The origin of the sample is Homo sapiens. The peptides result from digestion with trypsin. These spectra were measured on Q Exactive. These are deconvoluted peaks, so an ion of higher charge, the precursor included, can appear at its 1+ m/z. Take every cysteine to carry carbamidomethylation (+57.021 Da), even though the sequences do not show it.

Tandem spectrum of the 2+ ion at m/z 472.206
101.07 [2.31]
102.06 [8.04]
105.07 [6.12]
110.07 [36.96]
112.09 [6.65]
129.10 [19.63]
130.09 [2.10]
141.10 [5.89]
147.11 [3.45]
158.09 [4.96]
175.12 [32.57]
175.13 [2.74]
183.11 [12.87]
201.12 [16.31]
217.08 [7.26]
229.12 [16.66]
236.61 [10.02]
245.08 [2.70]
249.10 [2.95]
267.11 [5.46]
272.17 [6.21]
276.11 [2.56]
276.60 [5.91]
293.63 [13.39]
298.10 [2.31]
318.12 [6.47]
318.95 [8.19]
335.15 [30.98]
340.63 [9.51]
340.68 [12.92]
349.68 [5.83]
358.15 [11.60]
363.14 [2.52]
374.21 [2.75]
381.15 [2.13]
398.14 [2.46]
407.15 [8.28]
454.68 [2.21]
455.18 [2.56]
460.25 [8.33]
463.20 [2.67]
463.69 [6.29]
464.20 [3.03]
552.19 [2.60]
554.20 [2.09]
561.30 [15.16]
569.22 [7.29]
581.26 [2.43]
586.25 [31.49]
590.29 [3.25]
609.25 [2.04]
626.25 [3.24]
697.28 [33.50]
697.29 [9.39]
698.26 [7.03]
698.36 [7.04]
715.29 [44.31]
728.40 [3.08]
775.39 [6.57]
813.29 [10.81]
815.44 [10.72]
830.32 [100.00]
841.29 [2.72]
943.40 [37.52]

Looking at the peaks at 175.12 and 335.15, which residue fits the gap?
Peak-to-peak difference 160.03; matches cysteine (C) with carbamidomethylation, residue mass 160.03.

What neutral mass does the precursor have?
942.397 Da, where the mass equals 2 times (m/z − 1.00728).

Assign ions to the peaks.
175.12: y1 +R, 335.15: y2 +C, 586.25: y4 +NH, 293.63: y4^2, 715.29: y5 +E, 358.15: y5^2, 830.32: y6 +D, 229.12: b2 +LD, 158.09: y1-17, 318.12: y2-17, 569.22: y4-17, 697.29: y5-18, 698.26: y5-17, 813.29: y6-17, 407.15: y6-17^2, 455.18: b4-17, 201.12: a2, 463.20: parent-18^2, 463.69: parent-17^2, 943.40: parent, 217.08: int(DE-28), 245.08: int(DE), 298.10: int(HC), 363.14: int(ENH-18), 381.15: int(ENH), 102.06: E immonium, 110.07: H immonium, 112.09: R-17 immonium

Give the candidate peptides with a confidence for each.
#1 LDENHCR [near certain]

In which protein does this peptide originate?
Unconventional myosin-Ig (MYO1G, B0I1T2), residues 613 to 619.